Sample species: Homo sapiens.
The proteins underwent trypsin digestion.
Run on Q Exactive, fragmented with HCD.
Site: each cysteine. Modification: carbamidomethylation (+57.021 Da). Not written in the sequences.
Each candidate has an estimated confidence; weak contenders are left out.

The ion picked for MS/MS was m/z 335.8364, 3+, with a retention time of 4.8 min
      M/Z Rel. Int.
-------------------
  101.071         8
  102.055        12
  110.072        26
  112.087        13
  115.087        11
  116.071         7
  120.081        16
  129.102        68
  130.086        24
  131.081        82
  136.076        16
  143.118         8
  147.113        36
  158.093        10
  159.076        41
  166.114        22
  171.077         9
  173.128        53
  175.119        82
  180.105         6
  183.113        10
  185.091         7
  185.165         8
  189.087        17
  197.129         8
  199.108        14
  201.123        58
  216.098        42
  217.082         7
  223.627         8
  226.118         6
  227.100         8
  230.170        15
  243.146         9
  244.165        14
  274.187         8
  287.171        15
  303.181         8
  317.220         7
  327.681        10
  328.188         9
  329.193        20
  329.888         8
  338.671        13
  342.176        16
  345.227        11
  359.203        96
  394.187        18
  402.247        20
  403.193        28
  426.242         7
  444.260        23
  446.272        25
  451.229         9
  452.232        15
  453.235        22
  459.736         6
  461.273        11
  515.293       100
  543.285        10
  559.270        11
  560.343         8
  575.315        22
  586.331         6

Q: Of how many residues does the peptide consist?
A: Residues: 8.

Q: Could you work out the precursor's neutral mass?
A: 1004.487 Da = 3 × (m/z − 1.00728).

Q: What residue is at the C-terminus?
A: Residue: arginine (R).

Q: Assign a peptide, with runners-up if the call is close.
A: {"SLETEN(deam)RR": "99%"}

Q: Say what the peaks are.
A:
E immonium: 102.055
R-NH3 immonium: 112.087
y1-NH3: 158.093
y2++: 166.114
a2: 173.128
y1: 175.119
b2-H2O: 183.113
b2: 201.123
y3++: 223.627
y5+++: 226.118
y5++: 338.671
y6-H2O++: 394.187
y6++: 403.193
y7++: 459.736